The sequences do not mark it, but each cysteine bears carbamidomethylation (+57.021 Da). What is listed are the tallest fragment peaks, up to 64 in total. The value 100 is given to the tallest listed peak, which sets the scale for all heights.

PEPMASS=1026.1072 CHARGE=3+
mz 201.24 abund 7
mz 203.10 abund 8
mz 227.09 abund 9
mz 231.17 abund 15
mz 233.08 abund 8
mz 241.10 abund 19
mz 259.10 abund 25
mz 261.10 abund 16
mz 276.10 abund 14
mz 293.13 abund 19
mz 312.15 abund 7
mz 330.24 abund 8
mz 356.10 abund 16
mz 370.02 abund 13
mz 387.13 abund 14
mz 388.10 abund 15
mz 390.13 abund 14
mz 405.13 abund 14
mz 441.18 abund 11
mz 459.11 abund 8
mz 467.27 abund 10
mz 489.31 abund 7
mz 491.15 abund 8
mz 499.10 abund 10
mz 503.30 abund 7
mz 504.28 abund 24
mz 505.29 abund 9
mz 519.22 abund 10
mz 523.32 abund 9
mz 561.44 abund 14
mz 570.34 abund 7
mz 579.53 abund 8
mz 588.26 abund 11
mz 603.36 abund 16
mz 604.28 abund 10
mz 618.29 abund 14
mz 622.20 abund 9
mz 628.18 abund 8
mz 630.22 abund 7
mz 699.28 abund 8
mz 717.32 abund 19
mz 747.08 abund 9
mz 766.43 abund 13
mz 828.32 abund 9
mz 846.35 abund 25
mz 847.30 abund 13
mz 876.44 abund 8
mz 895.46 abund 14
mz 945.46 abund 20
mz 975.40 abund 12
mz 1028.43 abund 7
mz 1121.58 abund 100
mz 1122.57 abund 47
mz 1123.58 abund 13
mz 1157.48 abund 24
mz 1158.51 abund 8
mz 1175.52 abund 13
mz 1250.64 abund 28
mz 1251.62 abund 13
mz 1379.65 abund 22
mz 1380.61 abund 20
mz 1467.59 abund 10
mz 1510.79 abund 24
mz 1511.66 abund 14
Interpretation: EEEEEAEVTEYEVMEEPEEYVVEEK (0.90)
Chemical formula: C131H194N26O57S; Theoretical neutral mass: 3075.2802 Da; Mass error: +6.4 ppm; Share of listed intensity explained: 70%; Backbone bonds with an ion: 17 of 24; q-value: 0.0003; Source protein: Titin (TTN, Q8WZ42); Location: 10442-10466; Neutral mass: 3075.300 Da; Stretches of unproven order: E4-A6, T9-E10, Y11-E12, P17-E18, E24-K25
Interpreted peaks:
mz 201.24 abund 7 <none>
mz 203.10 abund 8 <y3(2+)>
mz 227.09 abund 9 <none>
mz 231.17 abund 15 <a2>
mz 233.08 abund 8 <none>
mz 241.10 abund 19 <b2-H2O>
mz 259.10 abund 25 <b2>
mz 261.10 abund 16 <none>
mz 276.10 abund 14 <y2>
mz 293.13 abund 19 <none>
mz 312.15 abund 7 <none>
mz 330.24 abund 8 <none>
mz 356.10 abund 16 <none>
mz 370.02 abund 13 <none>
mz 387.13 abund 14 <none>
mz 388.10 abund 15 <b3>
mz 390.13 abund 14 <none>
mz 405.13 abund 14 <y3>
mz 441.18 abund 11 <none>
mz 459.11 abund 8 <none>
mz 467.27 abund 10 <none>
mz 489.31 abund 7 <a4>
mz 491.15 abund 8 <none>
mz 499.10 abund 10 <b4-H2O>
mz 503.30 abund 7 <none>
mz 504.28 abund 24 <y4>
mz 505.29 abund 9 <y4 isotope>
mz 519.22 abund 10 <none>
mz 523.32 abund 9 <none>
mz 561.44 abund 14 <y9(2+)>
mz 570.34 abund 7 <none>
mz 579.53 abund 8 <none>
mz 588.26 abund 11 <none>
mz 603.36 abund 16 <y5>
mz 604.28 abund 10 <none>
mz 618.29 abund 14 <a5>
mz 622.20 abund 9 <none>
mz 628.18 abund 8 <b5-H2O>
mz 630.22 abund 7 <none>
mz 699.28 abund 8 <b6-H2O>
mz 717.32 abund 19 <b6>
mz 747.08 abund 9 <none>
mz 766.43 abund 13 <y6>
mz 828.32 abund 9 <b7-H2O>
mz 846.35 abund 25 <b7>
mz 847.30 abund 13 <b7 isotope>
mz 876.44 abund 8 <none>
mz 895.46 abund 14 <y7>
mz 945.46 abund 20 <b8>
mz 975.40 abund 12 <none>
mz 1028.43 abund 7 <b9-H2O>
mz 1121.58 abund 100 <y9>
mz 1122.57 abund 47 <y9 isotope>
mz 1123.58 abund 13 <none>
mz 1157.48 abund 24 <b10-H2O>
mz 1158.51 abund 8 <b10-H2O isotope>
mz 1175.52 abund 13 <b10>
mz 1250.64 abund 28 <y10>
mz 1251.62 abund 13 <y10 isotope>
mz 1379.65 abund 22 <y11>
mz 1380.61 abund 20 <y11 isotope>
mz 1467.59 abund 10 <b12>
mz 1510.79 abund 24 <y12>
mz 1511.66 abund 14 <y12 isotope>

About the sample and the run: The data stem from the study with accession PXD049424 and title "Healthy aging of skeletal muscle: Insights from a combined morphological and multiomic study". The sample was obtained from Homo sapiens. Conditions of this sample: material: skeletal muscle biopsy; clinical group: healthy (no neuromuscular disorder); extract: whole tissue protein lysate, tryptic digest. enzyme=trypsin. Fragmentation: HCD; instrument: Orbitrap Fusion Lumos. Fragment m/z values are accurate only to about 0.5.